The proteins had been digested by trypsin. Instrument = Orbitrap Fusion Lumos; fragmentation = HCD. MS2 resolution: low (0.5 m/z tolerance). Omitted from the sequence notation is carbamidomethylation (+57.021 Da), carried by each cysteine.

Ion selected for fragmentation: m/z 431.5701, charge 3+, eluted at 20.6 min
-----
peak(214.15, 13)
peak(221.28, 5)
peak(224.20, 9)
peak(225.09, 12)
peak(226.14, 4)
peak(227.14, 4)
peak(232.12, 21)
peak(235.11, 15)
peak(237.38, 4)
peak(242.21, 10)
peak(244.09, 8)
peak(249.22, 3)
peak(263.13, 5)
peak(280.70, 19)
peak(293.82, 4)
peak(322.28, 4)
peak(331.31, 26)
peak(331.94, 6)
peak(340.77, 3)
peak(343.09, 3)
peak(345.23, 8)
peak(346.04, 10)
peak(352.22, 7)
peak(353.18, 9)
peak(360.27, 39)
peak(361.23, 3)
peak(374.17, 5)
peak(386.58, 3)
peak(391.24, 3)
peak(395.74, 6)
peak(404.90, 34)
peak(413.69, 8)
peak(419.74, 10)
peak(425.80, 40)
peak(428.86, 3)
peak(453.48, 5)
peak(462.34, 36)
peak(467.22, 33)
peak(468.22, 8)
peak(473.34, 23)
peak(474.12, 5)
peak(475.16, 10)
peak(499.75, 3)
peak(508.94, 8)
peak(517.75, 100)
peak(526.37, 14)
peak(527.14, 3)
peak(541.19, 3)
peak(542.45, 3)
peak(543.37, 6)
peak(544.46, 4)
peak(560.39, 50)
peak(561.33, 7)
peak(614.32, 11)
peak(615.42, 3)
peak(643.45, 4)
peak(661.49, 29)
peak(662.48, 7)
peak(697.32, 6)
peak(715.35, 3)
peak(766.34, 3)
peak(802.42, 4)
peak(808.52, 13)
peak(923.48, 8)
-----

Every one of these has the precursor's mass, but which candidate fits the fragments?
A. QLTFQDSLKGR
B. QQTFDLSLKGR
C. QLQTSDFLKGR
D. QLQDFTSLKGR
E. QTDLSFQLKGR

The answer is QLQDFTSLKGR, option D.

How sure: high, 99%
Ions assigned:
m/z 214.15: a(2) or y(2)-H2O
m/z 224.20: b(2)-H2O
m/z 225.09: b(2)-NH3
m/z 232.12: y(2)
m/z 242.21: b(2)
m/z 280.70: y(5) 2+
m/z 331.31: y(6) 2+
m/z 352.22: b(3)-H2O
m/z 353.18: b(3)-NH3
m/z 360.27: y(3)
m/z 361.23: y(3) isotope
m/z 404.90: y(7) 2+
m/z 425.80: parent-H2O 3+
m/z 462.34: y(8) 2+
m/z 467.22: b(8) 2+ or b(4)-H2O
m/z 473.34: y(4)
m/z 526.37: y(9) 2+
m/z 543.37: y(5)-NH3
m/z 560.39: y(5)
m/z 561.33: y(5) isotope
m/z 614.32: b(5)-H2O
m/z 615.42: b(5)-H2O isotope
m/z 643.45: y(6)-H2O
m/z 661.49: y(6)
m/z 662.48: y(6) isotope
m/z 715.35: b(6)-H2O
m/z 802.42: b(7)-H2O
m/z 808.52: y(7)
m/z 923.48: y(8)